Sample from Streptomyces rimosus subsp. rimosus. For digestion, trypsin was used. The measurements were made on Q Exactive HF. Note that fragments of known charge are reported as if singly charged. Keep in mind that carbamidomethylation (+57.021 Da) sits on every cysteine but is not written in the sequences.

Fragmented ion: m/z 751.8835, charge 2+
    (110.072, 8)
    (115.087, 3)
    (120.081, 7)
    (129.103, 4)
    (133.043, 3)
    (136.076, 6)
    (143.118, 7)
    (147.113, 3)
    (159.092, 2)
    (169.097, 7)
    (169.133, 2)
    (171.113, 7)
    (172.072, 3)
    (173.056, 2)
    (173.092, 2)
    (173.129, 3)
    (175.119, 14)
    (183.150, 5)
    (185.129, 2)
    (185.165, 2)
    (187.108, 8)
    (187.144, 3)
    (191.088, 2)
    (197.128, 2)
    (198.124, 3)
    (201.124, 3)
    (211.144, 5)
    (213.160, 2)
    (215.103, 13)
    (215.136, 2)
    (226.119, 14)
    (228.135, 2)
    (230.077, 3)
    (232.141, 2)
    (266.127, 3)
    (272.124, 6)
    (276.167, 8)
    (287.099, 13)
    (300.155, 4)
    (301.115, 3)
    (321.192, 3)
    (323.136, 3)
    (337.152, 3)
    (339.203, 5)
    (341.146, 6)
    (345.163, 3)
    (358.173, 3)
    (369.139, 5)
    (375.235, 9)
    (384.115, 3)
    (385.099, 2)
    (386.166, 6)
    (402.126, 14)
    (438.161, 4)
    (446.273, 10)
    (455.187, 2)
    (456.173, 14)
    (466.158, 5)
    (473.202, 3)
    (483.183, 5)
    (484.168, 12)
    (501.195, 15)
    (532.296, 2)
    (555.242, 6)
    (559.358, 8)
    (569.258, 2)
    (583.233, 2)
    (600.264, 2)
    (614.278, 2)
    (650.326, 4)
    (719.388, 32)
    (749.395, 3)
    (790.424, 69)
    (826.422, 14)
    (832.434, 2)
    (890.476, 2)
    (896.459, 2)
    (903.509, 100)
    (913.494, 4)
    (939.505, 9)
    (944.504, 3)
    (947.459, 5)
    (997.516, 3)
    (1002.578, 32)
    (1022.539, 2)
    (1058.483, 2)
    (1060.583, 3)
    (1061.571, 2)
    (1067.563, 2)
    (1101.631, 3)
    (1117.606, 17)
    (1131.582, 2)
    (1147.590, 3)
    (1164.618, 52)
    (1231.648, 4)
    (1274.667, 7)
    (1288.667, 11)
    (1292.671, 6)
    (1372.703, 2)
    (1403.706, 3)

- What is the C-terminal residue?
  Arginine, symbol R.

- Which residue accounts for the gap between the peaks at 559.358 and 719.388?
  Observed difference: 160.030. Matching residue: cysteine (C) with carbamidomethylation. Residue mass: 160.031.

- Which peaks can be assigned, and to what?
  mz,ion
133.04,Imm-C(cam)
143.12,int AV-CO
171.11,int AV
172.07,int GN
173.06,int DG
173.13,int VT-CO
175.12,y1
185.13,int LA
185.17,int VL-CO
187.11,a2
201.12,int VT
213.16,int VL
215.10,b2
230.08,int ND
272.12,b3
276.17,y2
287.10,int DGN
345.16,int LAC
358.17,a4
369.14,b4-NH3
375.24,y3
386.17,b4
402.13,int DGND
446.27,y4
473.20,a5
483.18,b5-H2O
484.17,b5-NH3
501.20,b5
559.36,y5
583.23,b6-NH3
600.26,b6
719.39,y6
790.42,y7
903.51,y8
1002.58,y9
1117.61,y10
1231.65,y11
1288.67,y12
1403.71,y13

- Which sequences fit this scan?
  1) VDGNDVLACLAVTR | near certain